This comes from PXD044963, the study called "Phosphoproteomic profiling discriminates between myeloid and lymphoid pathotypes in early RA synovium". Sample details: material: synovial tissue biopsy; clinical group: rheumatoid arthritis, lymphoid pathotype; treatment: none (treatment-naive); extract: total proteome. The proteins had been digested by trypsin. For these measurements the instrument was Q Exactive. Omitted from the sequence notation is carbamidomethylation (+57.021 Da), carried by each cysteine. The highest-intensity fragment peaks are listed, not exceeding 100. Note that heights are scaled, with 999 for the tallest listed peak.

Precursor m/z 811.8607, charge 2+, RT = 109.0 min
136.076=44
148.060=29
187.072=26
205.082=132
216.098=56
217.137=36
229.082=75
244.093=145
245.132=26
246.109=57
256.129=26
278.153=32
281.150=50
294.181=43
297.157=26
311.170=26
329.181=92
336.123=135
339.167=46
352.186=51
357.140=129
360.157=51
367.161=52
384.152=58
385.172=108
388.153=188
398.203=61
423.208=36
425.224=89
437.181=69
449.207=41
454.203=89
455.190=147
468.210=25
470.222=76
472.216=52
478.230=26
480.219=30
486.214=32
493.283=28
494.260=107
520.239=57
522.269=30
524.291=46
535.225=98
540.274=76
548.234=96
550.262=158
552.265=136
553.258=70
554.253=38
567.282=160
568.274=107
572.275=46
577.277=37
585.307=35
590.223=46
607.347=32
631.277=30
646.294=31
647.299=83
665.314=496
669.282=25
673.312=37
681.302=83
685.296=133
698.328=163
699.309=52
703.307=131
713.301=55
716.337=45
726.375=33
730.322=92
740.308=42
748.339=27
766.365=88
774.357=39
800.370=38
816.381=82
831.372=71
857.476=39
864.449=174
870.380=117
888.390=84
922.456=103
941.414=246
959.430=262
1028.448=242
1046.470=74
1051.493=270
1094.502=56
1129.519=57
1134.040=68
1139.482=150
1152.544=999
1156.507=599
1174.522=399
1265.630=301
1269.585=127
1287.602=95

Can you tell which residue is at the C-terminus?
Glutamate, i.e. E.

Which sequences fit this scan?
GTAGNALMDGASQLMGE
ID confidence: very high, 99%

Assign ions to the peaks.
148.060 -> y1 | 205.082 -> y2 | 336.123 -> y3 | 449.207 -> y4 | 472.216 -> b6 | 585.307 -> b7 | 716.337 -> b8 | 831.372 -> b9 | 888.390 -> b10 | 959.430 -> b11 | 1046.470 -> b12 | 1174.522 -> b13 | 1287.602 -> b14 | 187.072 -> y2-H2O | 646.294 -> y6-H2O | 774.357 -> y8-H2O | 384.152 -> b5-NH3 | 454.203 -> b6-H2O | 455.190 -> b6-NH3 | 567.282 -> b7-H2O | 568.274 -> b7-NH3 | 698.328 -> b8-H2O | 699.309 -> b8-NH3 | 870.380 -> b10-H2O | 941.414 -> b11-H2O | 1028.448 -> b12-H2O | 1156.507 -> b13-H2O | 1269.585 -> b14-H2O | 216.098 -> internal GAS | 244.093 -> internal DGA | 311.170 -> internal SQL-H2O | 329.181 -> internal SQL | 360.157 -> internal LMD

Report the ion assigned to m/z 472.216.
The ion b6 gives the peak at m/z 472.216; it corresponds to the first 6 residues (GTAGNA), charge 1+.

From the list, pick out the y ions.
y1, y2, y3 and y4.

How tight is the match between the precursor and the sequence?
Referenced to the computed m/z of 811.8611, the error is -0.5 ppm.

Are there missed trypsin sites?
None were missed.